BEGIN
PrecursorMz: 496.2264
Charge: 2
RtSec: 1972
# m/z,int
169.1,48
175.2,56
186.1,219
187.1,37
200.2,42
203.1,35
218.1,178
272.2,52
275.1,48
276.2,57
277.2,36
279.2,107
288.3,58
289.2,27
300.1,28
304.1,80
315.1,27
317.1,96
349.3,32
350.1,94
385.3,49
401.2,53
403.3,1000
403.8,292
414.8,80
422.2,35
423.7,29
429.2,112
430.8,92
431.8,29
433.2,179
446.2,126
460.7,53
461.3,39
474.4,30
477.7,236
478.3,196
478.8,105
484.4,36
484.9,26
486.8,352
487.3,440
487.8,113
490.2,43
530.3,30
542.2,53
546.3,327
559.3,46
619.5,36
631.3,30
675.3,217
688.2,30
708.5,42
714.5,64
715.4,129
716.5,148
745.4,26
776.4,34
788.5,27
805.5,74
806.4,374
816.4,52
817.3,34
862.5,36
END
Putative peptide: ANMELEER
Match probability: 0.99
PTMs: none
Calculated mass: 990.4440 Da
Error: -5.8 ppm
Bond coverage: 7 of 7
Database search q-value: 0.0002
From protein: G-protein coupled receptors family 3 profile domain-containing protein (AB1Y20_019738, A0AB34JVB2)
Protein positions: 274-281
Taxon: Prymnesium parvum
Observed mass: 990.438 Da
Peak labels: 487.3 (p-H2O++), 806.4 (y6), 546.3 (y4), 403.8 (y6++), 186.1 (b2), 675.3 (y5), 433.2 (y3), 446.2 (b4), 429.2 (b4-NH3), 317.1 (b3), 304.1 (y2), 175.2 (y1), 542.2 (b5-NH3), 460.7 (y7++), 169.1 (b2-NH3), 559.3 (b5), 688.2 (b6), 300.1 (b3-NH3)

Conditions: Species sampled: Prymnesium parvum. Recorded for this sample: strain: 12B1; material: lyophilized cell pellet; extract: tryptic peptides (urea/SDS lysate). Proteolytic enzyme: trypsin. The measurements used Orbitrap Fusion as the mass spectrometer and CID for fragmentation. The fragment scans are low resolution (about ±0.5 m/z).